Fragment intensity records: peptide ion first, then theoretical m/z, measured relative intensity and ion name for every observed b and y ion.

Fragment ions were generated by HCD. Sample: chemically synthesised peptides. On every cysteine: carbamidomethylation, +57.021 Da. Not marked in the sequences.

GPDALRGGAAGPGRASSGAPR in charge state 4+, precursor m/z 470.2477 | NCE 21
m/z 155.081 intensiteit 9 <b2> / m/z 270.108 intensiteit 7 <b3> / m/z 272.172 intensiteit 1 <y2> / m/z 305.669 intensiteit 1 <b6++> / m/z 319.174 intensiteit 5 <y10+++> / m/z 334.180 intensiteit 1 <b7++> / m/z 338.181 intensiteit 3 <y11+++> / m/z 341.146 intensiteit 3 <b4>
m/z 361.860 intensiteit 2 <y12+++> / m/z 362.690 intensiteit 1 <b8++> / m/z 385.539 intensiteit 1 <y13+++> / m/z 398.209 intensiteit 3 <b9++> / m/z 400.230 intensiteit 1 <y4> / m/z 404.546 intensiteit 1 <y14+++> / m/z 429.731 intensiteit 1 <y9++> / m/z 433.728 intensiteit 5 <b10++>
m/z 454.230 intensiteit 1 <b5> / m/z 462.238 intensiteit 4 <b11++> / m/z 464.576 intensiteit 1 <b16+++> / m/z 475.587 intensiteit 7 <y16+++> / m/z 478.257 intensiteit 13 <y10++> / m/z 487.262 intensiteit 1 <y5> / m/z 506.768 intensiteit 17 <y11++> / m/z 513.282 intensiteit 21 <y17+++>
m/z 536.961 intensiteit 27 <y18+++> / m/z 542.286 intensiteit 8 <y12++> / m/z 575.303 intensiteit 100 <y19+++> / m/z 577.805 intensiteit 2 <y13++> / m/z 606.316 intensiteit 1 <y14++> / m/z 607.654 intensiteit 1 <y20+++> / m/z 610.331 intensiteit 1 <b6> / m/z 634.826 intensiteit 2 <y15++>
m/z 645.331 intensiteit 1 <y7> / m/z 724.374 intensiteit 1 <b8> / m/z 795.411 intensiteit 2 <b9> / m/z 866.448 intensiteit 1 <b10> / m/z 923.469 intensiteit 1 <b11>

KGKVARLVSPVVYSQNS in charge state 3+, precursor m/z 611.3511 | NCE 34
m/z 106.050 intensiteit 3 <y1> / m/z 186.124 intensiteit 2 <b2> / m/z 220.093 intensiteit 15 <y2> / m/z 314.219 intensiteit 2 <b3> / m/z 320.716 intensiteit 1 <b6++> / m/z 348.151 intensiteit 2 <y3> / m/z 413.287 intensiteit 2 <b4> / m/z 426.793 intensiteit 3 <b8++>
m/z 435.183 intensiteit 2 <y4> / m/z 470.309 intensiteit 8 <b9++> / m/z 518.835 intensiteit 14 <b10++> / m/z 568.369 intensiteit 80 <b11++> / m/z 598.247 intensiteit 1 <y5> / m/z 617.903 intensiteit 100 <b12++> / m/z 640.425 intensiteit 1 <b6> / m/z 699.435 intensiteit 26 <b13++>
m/z 742.951 intensiteit 10 <b14++> / m/z 753.509 intensiteit 1 <b7> / m/z 806.980 intensiteit 5 <b15++> / m/z 852.578 intensiteit 6 <b8> / m/z 939.610 intensiteit 4 <b9> / m/z 1135.731 intensiteit 10 <b11> / m/z 1234.799 intensiteit 8 <b12> / m/z 1397.863 intensiteit 1 <b13>
m/z 1484.895 intensiteit 1 <b14>

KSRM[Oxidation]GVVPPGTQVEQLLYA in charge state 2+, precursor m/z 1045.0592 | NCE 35
m/z 253.118 intensiteit 13 <y2> / m/z 372.235 intensiteit 3 <b3> / m/z 484.771 intensiteit 2 <b9++> / m/z 563.805 intensiteit 5 <b11++> / m/z 627.835 intensiteit 17 <b12++> / m/z 675.361 intensiteit 14 <b6> / m/z 677.369 intensiteit 18 <b13++> / m/z 741.890 intensiteit 24 <b14++>
m/z 774.429 intensiteit 100 <b7> / m/z 805.920 intensiteit 39 <b15++> / m/z 862.462 intensiteit 33 <b16++> / m/z 871.482 intensiteit 6 <b8> / m/z 919.004 intensiteit 22 <b17++> / m/z 937.496 intensiteit 5 <y17++> / m/z 968.535 intensiteit 7 <b9> / m/z 1000.535 intensiteit 5 <b18++>
m/z 1025.556 intensiteit 2 <b10> / m/z 1254.662 intensiteit 2 <b12> / m/z 1315.689 intensiteit 13 <y12> / m/z 1482.773 intensiteit 2 <b14>

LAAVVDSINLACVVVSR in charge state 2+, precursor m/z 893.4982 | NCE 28
m/z 175.119 intensiteit 9 <y1> / m/z 185.128 intensiteit 34 <b2> / m/z 256.166 intensiteit 100 <b3> / m/z 262.151 intensiteit 29 <y2> / m/z 355.234 intensiteit 79 <b4> / m/z 361.219 intensiteit 35 <y3> / m/z 454.302 intensiteit 19 <b5> / m/z 460.288 intensiteit 25 <y4>
m/z 559.356 intensiteit 10 <y5> / m/z 569.329 intensiteit 10 <b6> / m/z 656.361 intensiteit 14 <b7> / m/z 719.387 intensiteit 33 <y6> / m/z 769.445 intensiteit 6 <b8> / m/z 790.424 intensiteit 62 <y7> / m/z 883.488 intensiteit 8 <b9> / m/z 903.508 intensiteit 28 <y8>
m/z 996.572 intensiteit 10 <b10> / m/z 1017.551 intensiteit 90 <y9> / m/z 1130.635 intensiteit 27 <y10> / m/z 1217.667 intensiteit 37 <y11> / m/z 1332.694 intensiteit 80 <y12> / m/z 1431.762 intensiteit 62 <y13>

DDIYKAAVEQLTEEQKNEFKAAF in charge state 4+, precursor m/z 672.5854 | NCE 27
m/z 166.086 intensiteit 48 <y1> / m/z 231.061 intensiteit 30 <b2> / m/z 237.123 intensiteit 5 <y2> / m/z 292.166 intensiteit 7 <y5++> / m/z 308.160 intensiteit 4 <y3> / m/z 344.145 intensiteit 22 <b3> / m/z 389.193 intensiteit 5 <b7++> / m/z 413.708 intensiteit 2 <y7++>
m/z 436.255 intensiteit 7 <y4> / m/z 438.727 intensiteit 4 <b8++> / m/z 477.756 intensiteit 2 <y8++> / m/z 481.237 intensiteit 2 <y12+++> / m/z 503.248 intensiteit 10 <b9++> / m/z 507.209 intensiteit 6 <b4> / m/z 518.931 intensiteit 4 <y13+++> / m/z 541.785 intensiteit 5 <y9++>
m/z 561.618 intensiteit 6 <y14+++> / m/z 567.277 intensiteit 11 <b10++> / m/z 583.324 intensiteit 8 <y5> / m/z 604.632 intensiteit 5 <y15+++> / m/z 606.306 intensiteit 12 <y10++> / m/z 623.819 intensiteit 4 <b11++> / m/z 670.828 intensiteit 29 <y11++> / m/z 674.343 intensiteit 5 <b12++>
m/z 706.341 intensiteit 8 <b6> / m/z 712.366 intensiteit 5 <y6> / m/z 721.352 intensiteit 100 <y12++> / m/z 727.711 intensiteit 12 <y19+++> / m/z 777.378 intensiteit 41 <b7> / m/z 777.894 intensiteit 55 <y13++> / m/z 782.065 intensiteit 37 <y20+++> / m/z 819.760 intensiteit 25 <y21+++>
m/z 826.409 intensiteit 5 <y7> / m/z 841.923 intensiteit 25 <y14++> / m/z 876.446 intensiteit 31 <b8> / m/z 906.444 intensiteit 20 <y15++> / m/z 955.978 intensiteit 5 <y16++> / m/z 1005.489 intensiteit 14 <b9> / m/z 1027.016 intensiteit 7 <y18++> / m/z 1133.547 intensiteit 11 <b10>

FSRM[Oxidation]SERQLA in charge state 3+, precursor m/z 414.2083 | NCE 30
m/z 196.108 intensiteit 1 <b3++> / m/z 203.139 intensiteit 6 <y2> / m/z 235.108 intensiteit 2 <b2> / m/z 269.626 intensiteit 3 <b4++> / m/z 391.209 intensiteit 3 <b3> / m/z 455.714 intensiteit 51 <b7++> / m/z 487.299 intensiteit 11 <y4> / m/z 503.759 intensiteit 15 <y8++>
m/z 519.743 intensiteit 100 <b8++> / m/z 547.275 intensiteit 100 <y9++> / m/z 576.285 intensiteit 18 <b9++> / m/z 616.341 intensiteit 4 <y5> / m/z 625.276 intensiteit 1 <b5> / m/z 703.373 intensiteit 5 <y6> / m/z 754.319 intensiteit 1 <b6> / m/z 850.409 intensiteit 1 <y7>
m/z 910.420 intensiteit 1 <b7>

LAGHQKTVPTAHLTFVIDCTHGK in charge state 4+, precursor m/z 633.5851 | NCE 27
m/z 147.113 intensiteit 17 <y1> / m/z 185.128 intensiteit 11 <b2> / m/z 301.639 intensiteit 13 <y5++> / m/z 415.695 intensiteit 21 <y7++> / m/z 418.243 intensiteit 53 <b8++> / m/z 507.267 intensiteit 10 <b5> / m/z 534.963 intensiteit 25 <b15+++> / m/z 566.287 intensiteit 56 <y15+++>
m/z 567.986 intensiteit 17 <b16+++> / m/z 602.271 intensiteit 30 <y5> / m/z 621.341 intensiteit 22 <b12++> / m/z 632.993 intensiteit 100 <y17+++> / m/z 635.362 intensiteit 12 <b6> / m/z 677.883 intensiteit 19 <b13++> / m/z 714.359 intensiteit 10 <y12++> / m/z 717.298 intensiteit 84 <y6>
m/z 728.407 intensiteit 16 <b14++> / m/z 800.401 intensiteit 26 <y14++> / m/z 801.941 intensiteit 33 <b15++> / m/z 806.750 intensiteit 17 <y22+++> / m/z 830.383 intensiteit 49 <y7> / m/z 835.478 intensiteit 16 <b8> / m/z 848.927 intensiteit 91 <y15++> / m/z 851.475 intensiteit 68 <b16++>
m/z 929.451 intensiteit 16 <y8> / m/z 1076.519 intensiteit 15 <y9>

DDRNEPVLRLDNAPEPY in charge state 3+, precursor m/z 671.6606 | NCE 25
m/z 182.081 intensiteit 5 <y1> / m/z 279.134 intensiteit 60 <y2> / m/z 505.229 intensiteit 2 <y4> / m/z 548.281 intensiteit 1 <b9++> / m/z 576.266 intensiteit 1 <y5> / m/z 630.248 intensiteit 1 <b5> / m/z 662.336 intensiteit 6 <b11++> / m/z 719.358 intensiteit 4 <b12++>
m/z 754.876 intensiteit 22 <b13++> / m/z 803.403 intensiteit 3 <b14++> / m/z 867.924 intensiteit 100 <b15++> / m/z 891.960 intensiteit 1 <y15++>

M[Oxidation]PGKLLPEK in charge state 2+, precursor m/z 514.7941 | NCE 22
m/z 147.113 intensiteit 49 <y1> / m/z 245.095 intensiteit 42 <b2> / m/z 276.155 intensiteit 7 <y2> / m/z 373.208 intensiteit 100 <y3> / m/z 392.750 intensiteit 40 <y7++> / m/z 441.276 intensiteit 23 <y8++> / m/z 441.741 intensiteit 7 <b8++> / m/z 486.292 intensiteit 18 <y4>
m/z 543.296 intensiteit 12 <b5> / m/z 599.376 intensiteit 42 <y5> / m/z 656.380 intensiteit 68 <b6> / m/z 727.471 intensiteit 10 <y6> / m/z 784.493 intensiteit 62 <y7> / m/z 881.545 intensiteit 29 <y8> / m/z 882.475 intensiteit 43 <b8>

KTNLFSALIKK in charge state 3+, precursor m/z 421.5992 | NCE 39
m/z 147.113 intensiteit 100 <y1> / m/z 230.150 intensiteit 4 <b2> / m/z 275.208 intensiteit 50 <y2> / m/z 344.193 intensiteit 16 <b3> / m/z 388.292 intensiteit 25 <y3> / m/z 457.277 intensiteit 34 <b4> / m/z 501.376 intensiteit 13 <y4> / m/z 572.413 intensiteit 8 <y5>
m/z 604.345 intensiteit 7 <b5> / m/z 659.445 intensiteit 15 <y6>

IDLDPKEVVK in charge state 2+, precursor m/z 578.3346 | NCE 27
m/z 147.113 intensiteit 26 <y1> / m/z 229.118 intensiteit 53 <b2> / m/z 246.181 intensiteit 10 <y2> / m/z 342.202 intensiteit 11 <b3> / m/z 345.250 intensiteit 6 <y3> / m/z 350.224 intensiteit 32 <y6++> / m/z 407.737 intensiteit 8 <y7++> / m/z 457.229 intensiteit 31 <b4>
m/z 464.279 intensiteit 85 <y8++> / m/z 474.292 intensiteit 3 <y4> / m/z 521.793 intensiteit 60 <y9++> / m/z 602.387 intensiteit 2 <y5> / m/z 682.377 intensiteit 3 <b6> / m/z 699.440 intensiteit 100 <y6> / m/z 811.420 intensiteit 4 <b7> / m/z 814.467 intensiteit 29 <y7>
m/z 910.488 intensiteit 14 <b8> / m/z 927.551 intensiteit 30 <y8> / m/z 1009.556 intensiteit 19 <b9> / m/z 1042.578 intensiteit 22 <y9>